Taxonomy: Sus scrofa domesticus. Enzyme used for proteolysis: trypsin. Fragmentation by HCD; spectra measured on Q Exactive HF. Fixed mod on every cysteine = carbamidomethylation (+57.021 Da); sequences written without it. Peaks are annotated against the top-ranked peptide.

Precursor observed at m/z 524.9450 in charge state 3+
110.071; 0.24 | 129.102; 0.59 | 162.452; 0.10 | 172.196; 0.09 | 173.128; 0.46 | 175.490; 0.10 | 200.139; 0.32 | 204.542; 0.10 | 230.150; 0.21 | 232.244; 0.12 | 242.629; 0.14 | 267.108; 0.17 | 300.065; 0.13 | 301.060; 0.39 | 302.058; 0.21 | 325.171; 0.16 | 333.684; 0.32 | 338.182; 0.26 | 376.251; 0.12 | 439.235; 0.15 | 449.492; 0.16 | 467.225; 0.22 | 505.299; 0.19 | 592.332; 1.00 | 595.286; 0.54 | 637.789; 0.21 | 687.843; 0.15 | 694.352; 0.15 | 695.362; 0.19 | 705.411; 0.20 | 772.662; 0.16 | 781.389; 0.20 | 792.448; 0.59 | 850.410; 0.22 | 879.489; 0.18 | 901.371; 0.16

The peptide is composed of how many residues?
14 residues long.

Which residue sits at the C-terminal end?
K, that is, lysine.

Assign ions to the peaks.
376.25 is y3 +TKK, 505.30 is y4 +E, 592.33 is y5 +S, 705.41 is y6 +I, 792.45 is y7 +S, 879.49 is y8 +S, 338.18 is b3 +SIH, 467.23 is b4 +E, 595.29 is b5 +Q, 694.35 is b6 +V, 781.39 is b7 +S, 129.10 is y1-H2O, 850.41 is b8-H2O, 173.13 is a2, 230.15 is int. TK, 267.11 is int. HE, 110.07 is imm(H)

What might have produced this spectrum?
SIHEQVSSISETKK
Confidence in the match: near certain

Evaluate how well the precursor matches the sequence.
Using the theoretical m/z of 524.9458, one obtains an error of -1.5 ppm.

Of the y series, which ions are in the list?
y3, y4, y5, y6, y7 and y8.

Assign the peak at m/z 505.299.
The m/z 505.299 peak is y4, meaning the last 4 residues (ETKK), charge 1+.